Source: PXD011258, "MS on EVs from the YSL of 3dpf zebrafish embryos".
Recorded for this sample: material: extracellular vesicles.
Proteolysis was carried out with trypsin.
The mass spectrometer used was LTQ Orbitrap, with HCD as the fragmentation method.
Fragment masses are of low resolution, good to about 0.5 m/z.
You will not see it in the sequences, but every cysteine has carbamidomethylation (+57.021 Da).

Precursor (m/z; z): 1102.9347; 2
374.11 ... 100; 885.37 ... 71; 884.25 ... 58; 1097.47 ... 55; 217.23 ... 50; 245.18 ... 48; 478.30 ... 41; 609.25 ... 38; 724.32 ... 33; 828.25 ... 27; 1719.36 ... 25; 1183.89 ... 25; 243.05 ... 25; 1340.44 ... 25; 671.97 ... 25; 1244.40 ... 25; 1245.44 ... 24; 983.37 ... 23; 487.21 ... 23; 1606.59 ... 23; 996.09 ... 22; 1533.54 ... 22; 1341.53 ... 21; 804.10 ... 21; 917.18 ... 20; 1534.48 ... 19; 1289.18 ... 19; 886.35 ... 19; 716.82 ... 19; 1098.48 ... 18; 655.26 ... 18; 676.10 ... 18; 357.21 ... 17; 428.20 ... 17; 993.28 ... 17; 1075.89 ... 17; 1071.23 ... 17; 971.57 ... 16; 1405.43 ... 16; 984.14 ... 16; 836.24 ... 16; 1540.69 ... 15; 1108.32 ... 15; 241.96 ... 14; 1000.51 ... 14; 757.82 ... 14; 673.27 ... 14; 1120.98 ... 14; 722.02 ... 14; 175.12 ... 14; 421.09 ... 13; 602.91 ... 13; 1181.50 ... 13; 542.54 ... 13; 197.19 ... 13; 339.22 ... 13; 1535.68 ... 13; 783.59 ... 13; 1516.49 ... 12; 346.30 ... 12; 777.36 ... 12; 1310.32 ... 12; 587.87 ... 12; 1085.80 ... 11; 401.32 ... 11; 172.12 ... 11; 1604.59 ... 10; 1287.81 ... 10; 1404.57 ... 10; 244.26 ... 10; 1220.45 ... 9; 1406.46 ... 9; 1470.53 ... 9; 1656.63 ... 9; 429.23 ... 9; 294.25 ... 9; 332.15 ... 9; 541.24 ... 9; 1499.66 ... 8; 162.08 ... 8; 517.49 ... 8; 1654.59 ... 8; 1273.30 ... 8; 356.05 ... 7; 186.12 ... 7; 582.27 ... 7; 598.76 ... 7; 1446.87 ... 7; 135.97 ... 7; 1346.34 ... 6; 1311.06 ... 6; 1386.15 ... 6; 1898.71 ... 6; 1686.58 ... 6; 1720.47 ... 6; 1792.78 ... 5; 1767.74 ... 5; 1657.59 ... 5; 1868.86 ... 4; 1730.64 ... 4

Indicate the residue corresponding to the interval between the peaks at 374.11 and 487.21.
Peak-to-peak difference 113.10; matches leucine or isoleucine (L/I), residue mass 113.08.

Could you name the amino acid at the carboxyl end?
Arginine [R].

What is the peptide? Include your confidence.
#1 MIEINAECM(ox)NVCDMGMDR | high, 99%

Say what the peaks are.
374.11 (b_3) | 884.25 (y_7) | 1097.47 (y_9) | 217.23 (a_2) | 245.18 (b_2) | 478.30 (y_4) | 609.25 (y_5) | 724.32 (y_6) | 1244.40 (y_10) | 1245.44 (y_10 13C) | 983.37 (y_8) | 487.21 (b_4) | 1533.54 (y_12) | 1534.48 (y_12 13C) | 1098.48 (y_9 13C) | 655.26 (b_6-NH3) | 1108.32 (b_9) | 175.12 (y_1) | 421.09 (y_3) | 1516.49 (y_12-NH3) | 346.30 (a_3) | 1604.59 (y_13) | 1404.57 (y_11) | 356.05 (b_3-H2O) | 1898.71 (b_16-NH3) | 1767.74 (b_15-NH3)

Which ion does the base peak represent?
m/z: 374.11 | Ion: b_3 | Description: the first 3 residues (MIE), charge 1+

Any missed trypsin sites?
The peptide contains none.

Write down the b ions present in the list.
b2, b3, b4 and b9.

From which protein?
Beta-crystallin B1 (crybb1l1, E7F8M1), residues 44 to 61.